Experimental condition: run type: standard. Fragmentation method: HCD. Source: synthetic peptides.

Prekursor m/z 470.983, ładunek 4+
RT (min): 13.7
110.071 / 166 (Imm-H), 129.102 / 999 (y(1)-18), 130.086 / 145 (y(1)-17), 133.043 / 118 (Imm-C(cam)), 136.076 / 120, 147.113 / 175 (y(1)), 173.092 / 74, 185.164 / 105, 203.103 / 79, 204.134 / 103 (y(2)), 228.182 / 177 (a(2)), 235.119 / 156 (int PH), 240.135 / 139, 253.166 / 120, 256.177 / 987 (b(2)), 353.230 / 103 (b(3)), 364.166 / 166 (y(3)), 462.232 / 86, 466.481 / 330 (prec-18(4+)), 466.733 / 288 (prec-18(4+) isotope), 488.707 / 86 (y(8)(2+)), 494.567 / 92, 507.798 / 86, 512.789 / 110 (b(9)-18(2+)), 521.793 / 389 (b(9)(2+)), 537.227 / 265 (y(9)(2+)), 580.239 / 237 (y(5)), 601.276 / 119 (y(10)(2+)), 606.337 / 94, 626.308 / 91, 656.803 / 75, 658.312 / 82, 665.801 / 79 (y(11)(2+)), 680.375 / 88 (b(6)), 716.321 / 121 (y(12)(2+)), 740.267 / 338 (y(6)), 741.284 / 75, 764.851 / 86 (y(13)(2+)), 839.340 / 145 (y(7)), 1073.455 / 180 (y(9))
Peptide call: RVPPTEKPHVC(+57.02)SEC(+57.02)GK
Match probability: 0.99
Could also be: n/a
PTMs: carbamidomethylation on C11 and carbamidomethylation on C14
Molecular formula: C78H129N25O25S2
Calculated monoisotopic mass: 1879.9033 Da
Explained intensity: 82%
Precursor neutral mass: 1879.903 Da
Residues the ladder does not order: R1-V2, S12-E13